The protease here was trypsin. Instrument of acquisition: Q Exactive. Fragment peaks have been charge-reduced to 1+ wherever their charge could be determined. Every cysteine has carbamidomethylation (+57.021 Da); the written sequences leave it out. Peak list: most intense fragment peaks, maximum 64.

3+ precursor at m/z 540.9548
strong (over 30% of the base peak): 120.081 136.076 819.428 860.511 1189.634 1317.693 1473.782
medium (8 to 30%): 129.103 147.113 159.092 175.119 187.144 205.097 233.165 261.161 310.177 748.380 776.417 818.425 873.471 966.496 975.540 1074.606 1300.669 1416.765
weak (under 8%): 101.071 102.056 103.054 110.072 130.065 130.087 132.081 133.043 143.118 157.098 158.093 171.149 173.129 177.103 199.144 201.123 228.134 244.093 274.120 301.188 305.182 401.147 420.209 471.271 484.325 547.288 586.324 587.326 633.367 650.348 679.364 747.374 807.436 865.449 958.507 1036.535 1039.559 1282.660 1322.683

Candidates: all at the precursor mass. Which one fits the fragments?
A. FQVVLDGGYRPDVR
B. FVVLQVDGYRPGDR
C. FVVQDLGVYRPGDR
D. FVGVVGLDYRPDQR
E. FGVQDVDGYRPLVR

The answer is FGVQDVDGYRPLVR, option E. b and y ions with a match: 2 for A, 2 for B, 2 for C, 3 for D and 10 for E.

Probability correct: 99%
Labelled peaks: imm F at 120.081 | y13 at 1473.782 | y11 at 1317.693 | y7 at 860.511 | y10 at 1189.634 | imm Y at 136.076 | y9 at 1074.606 | y11-NH3 at 1300.669 | y12 at 1416.765 | y1 at 175.119 | internal GV-CO at 129.103 | b2 at 205.097 | y8 at 975.540 | internal QD at 244.093 | y4 at 484.325 | imm Q at 101.071 | a2 at 177.103 | y11-H2O^2 at 650.348 | internal GV at 157.098 | y8-NH3 at 958.507 | y1-NH3 at 158.093 | internal VQ at 228.134